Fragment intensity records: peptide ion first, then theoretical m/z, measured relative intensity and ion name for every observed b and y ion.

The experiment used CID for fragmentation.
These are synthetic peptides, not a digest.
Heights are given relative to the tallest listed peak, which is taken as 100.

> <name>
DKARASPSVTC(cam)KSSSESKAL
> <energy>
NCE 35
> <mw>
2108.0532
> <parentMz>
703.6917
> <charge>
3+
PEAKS
- 203.1390 (1) y_2+
- 236.1373 (1) b_4++
- 244.1292 (1) b_2+
- 274.1579 (1) y_5++
- 315.1663 (1) b_3+
- 315.1719 (1) b_6++
- 317.6740 (1) y_6++
- 331.2340 (5) y_3+
- 361.1900 (1) y_7++
- 363.6983 (1) b_7++
- 407.2143 (3) b_8++
- 418.2660 (13) y_4+
- 456.7485 (11) b_9++
- 468.7535 (2) y_9++
- 471.2674 (3) b_4+
- 507.2724 (6) b_10++
- 542.3045 (3) b_5+
- 547.3086 (3) y_5+
- 548.7688 (3) y_10++
- 587.2877 (14) b_11++
- 599.2926 (10) y_11++
- 629.3365 (14) b_6+
- 634.3406 (7) y_6+
- 648.8268 (17) y_12++
- 651.3351 (41) b_12++
- 692.3428 (17) y_13++
- 694.8512 (9) b_13++
- 721.3727 (8) y_7+
- 726.3893 (1) b_7+
- 738.3672 (7) b_14++
- 740.8692 (2) y_14++
- 781.8832 (8) b_15++
- 784.3853 (1) y_15++
- 808.4047 (26) y_8+
- 813.4213 (6) b_8+
- 819.9038 (5) y_16++
- 846.4045 (86) b_16++
- 889.9205 (100) b_17++
- 912.4897 (29) b_9+
- 933.4729 (4) y_18++
- 936.4996 (11) y_9+
- 953.9680 (80) b_18++
- 989.4866 (3) b_19++
- 997.5204 (2) y_19++
- 1013.5374 (8) b_10+
- 1096.5303 (4) y_10+
- 1173.5681 (3) b_11+
- 1197.5780 (4) y_11+
- 1296.6464 (1) y_12+
- 1301.6631 (1) b_12+
- 1388.6951 (1) b_13+
- 1475.7271 (1) b_14+
- 1562.7592 (1) b_15+
- 1691.8018 (1) b_16+

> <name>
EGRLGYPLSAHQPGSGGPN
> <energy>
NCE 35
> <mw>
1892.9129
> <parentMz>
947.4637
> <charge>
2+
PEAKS
- 287.1350 (1) y_3+
- 343.1725 (1) b_3+
- 344.1565 (2) y_4+
- 431.1885 (1) y_5+
- 456.2565 (2) b_4+
- 461.2123 (1) y_10++
- 487.2587 (1) b_9++
- 488.2100 (2) y_6+
- 513.2780 (2) b_5+
- 561.2703 (1) y_12++
- 585.2627 (76) y_7+
- 591.3067 (1) b_11++
- 655.3360 (12) b_12++
- 676.3413 (23) b_6+
- 691.3284 (1) y_14++
- 703.8624 (2) b_13++
- 713.3213 (9) y_8+
- 732.3731 (3) b_14++
- 773.3940 (2) b_7+
- 775.8892 (5) b_15++
- 776.3812 (2) y_16++
- 804.3999 (5) b_16++
- 832.9106 (16) b_17++
- 850.3802 (14) y_9+
- 854.4317 (5) y_17++
- 881.4370 (10) b_18++
- 886.4781 (15) b_8+
- 921.4173 (14) y_10+
- 973.5101 (6) b_9+
- 1008.4493 (9) y_11+
- 1044.5472 (12) b_10+
- 1121.5334 (1) y_12+
- 1181.6062 (35) b_11+
- 1218.5862 (20) y_13+
- 1309.6648 (100) b_12+
- 1381.6495 (1) y_14+
- 1406.7175 (1) b_13+
- 1438.6710 (1) y_15+
- 1463.7390 (2) b_14+
- 1550.7710 (1) b_15+
- 1551.7550 (3) y_16+
- 1607.7925 (1) b_16+
- 1664.8140 (1) b_17+

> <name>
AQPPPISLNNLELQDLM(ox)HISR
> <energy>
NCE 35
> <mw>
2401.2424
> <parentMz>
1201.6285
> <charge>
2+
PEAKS
- 375.2350 (1) y_3+
- 394.2085 (1) b_4+
- 491.2613 (1) b_5+
- 512.2939 (2) y_4+
- 604.3453 (1) b_6+
- 629.3165 (1) y_10++
- 659.3293 (2) y_5+
- 691.3774 (1) b_7+
- 772.4134 (8) y_6+
- 799.9014 (1) y_13++
- 804.4614 (2) b_8+
- 856.4434 (1) y_14++
- 887.4404 (4) y_7+
- 918.5043 (1) b_9+
- 956.5015 (1) y_16++
- 1014.5146 (1) b_18++
- 1015.4990 (3) y_8+
- 1032.5472 (1) b_10+
- 1071.0566 (100) b_19++
- 1114.5726 (1) b_20++
- 1128.5830 (6) y_9+
- 1145.6313 (4) b_11+
- 1166.1099 (2) y_20++
- 1257.6256 (3) y_10+
- 1274.6740 (2) b_12+
- 1370.7097 (2) y_11+
- 1387.7579 (1) b_13+
- 1484.7526 (2) y_12+
- 1515.8165 (1) b_14+
- 1598.7955 (2) y_13+
- 1630.8435 (2) b_15+
- 1711.8796 (1) y_14+
- 1743.9276 (1) b_16+
- 1798.9116 (2) y_15+
- 1890.9630 (1) b_17+
- 1911.9957 (1) y_16+

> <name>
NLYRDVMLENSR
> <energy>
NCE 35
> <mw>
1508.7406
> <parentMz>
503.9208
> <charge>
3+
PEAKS
- 175.1190 (3) y_1+
- 228.1343 (8) b_2+
- 253.1219 (2) y_4++
- 262.1510 (2) y_2+
- 274.1530 (1) b_4++
- 309.6639 (15) y_5++
- 331.6665 (1) b_5++
- 375.1842 (13) y_6++
- 376.1939 (18) y_3+
- 381.2007 (8) b_6++
- 391.1976 (2) b_3+
- 424.7184 (4) y_7++
- 446.7209 (32) b_7++
- 482.2318 (5) y_8++
- 503.2629 (1) b_8++
- 505.2365 (1) y_4+
- 547.2987 (1) b_4+
- 560.2824 (4) y_9++
- 567.7842 (6) b_9++
- 618.3206 (24) y_5+
- 624.8057 (2) b_10++
- 641.8141 (100) y_10++
- 662.3256 (2) b_5+
- 668.3217 (3) b_11++
- 698.3561 (3) y_11++
- 749.3610 (12) y_6+
- 761.3940 (11) b_6+
- 848.4294 (1) y_7+
- 892.4346 (12) b_7+
- 1005.5186 (1) b_8+
- 1119.5575 (1) y_9+
- 1134.5612 (1) b_9+

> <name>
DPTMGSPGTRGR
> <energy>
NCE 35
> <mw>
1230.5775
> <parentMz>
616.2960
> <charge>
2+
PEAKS
- 175.1190 (1) y_1+
- 213.0870 (1) b_2+
- 232.1404 (1) y_2+
- 314.1347 (1) b_3+
- 322.1854 (1) y_6++
- 365.7014 (1) y_7++
- 388.2415 (1) y_3+
- 394.2121 (1) y_8++
- 445.1751 (1) b_4+
- 459.7323 (1) y_9++
- 489.2892 (1) y_4+
- 500.7295 (1) b_10++
- 502.1966 (1) b_5+
- 510.2562 (1) y_10++
- 529.2402 (1) b_11++
- 546.3107 (1) y_5+
- 558.7826 (100) y_11++
- 589.2286 (1) b_6+
- 643.3634 (1) y_6+
- 686.2814 (1) b_7+
- 730.3954 (1) y_7+
- 743.3029 (1) b_8+
- 787.4169 (1) y_8+
- 844.3505 (1) b_9+
- 918.4574 (1) y_9+
- 1000.4517 (1) b_10+
- 1019.5051 (1) y_10+
- 1057.4731 (1) b_11+

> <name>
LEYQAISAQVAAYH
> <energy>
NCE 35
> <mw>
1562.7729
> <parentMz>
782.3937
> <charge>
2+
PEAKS
- 243.1339 (3) b_2+
- 319.1401 (5) y_2+
- 380.1928 (1) y_7++
- 390.1772 (27) y_3+
- 406.1973 (4) b_3+
- 461.2143 (17) y_4+
- 480.2509 (1) y_9++
- 534.2559 (5) b_4+
- 560.2827 (14) y_5+
- 579.7988 (2) y_11++
- 605.2930 (25) b_5+
- 661.3304 (29) y_12++
- 688.3413 (18) y_6+
- 718.3770 (41) b_6+
- 725.8517 (1) y_13++
- 759.3784 (29) y_7+
- 805.4091 (7) b_7+
- 846.4105 (100) y_8+
- 876.4462 (9) b_8+
- 959.4945 (47) y_9+
- 1004.5048 (10) b_9+
- 1030.5316 (33) y_10+
- 1103.5731 (17) b_10+
- 1158.5902 (9) y_11+
- 1174.6102 (37) b_11+
- 1245.6473 (5) b_12+
- 1321.6536 (5) y_12+
- 1408.7107 (4) b_13+
- 1450.6962 (1) y_13+

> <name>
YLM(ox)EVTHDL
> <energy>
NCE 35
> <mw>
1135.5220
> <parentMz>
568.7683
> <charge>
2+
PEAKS
- 243.1214 (1) y_4++
- 247.1288 (4) y_2+
- 277.1547 (25) b_2+
- 292.6556 (1) y_5++
- 357.1768 (1) y_6++
- 384.1878 (14) y_3+
- 424.1901 (11) b_3+
- 430.6945 (25) y_7++
- 445.7075 (4) b_7++
- 485.2354 (37) y_4+
- 487.2366 (14) y_8++
- 503.2209 (48) b_8++
- 553.2327 (10) b_4+
- 584.3038 (16) y_5+
- 652.3011 (14) b_5+
- 713.3464 (36) y_6+
- 753.3488 (5) b_6+
- 860.3818 (100) y_7+
- 890.4077 (8) b_7+
- 973.4659 (4) y_8+
- 1005.4346 (5) b_8+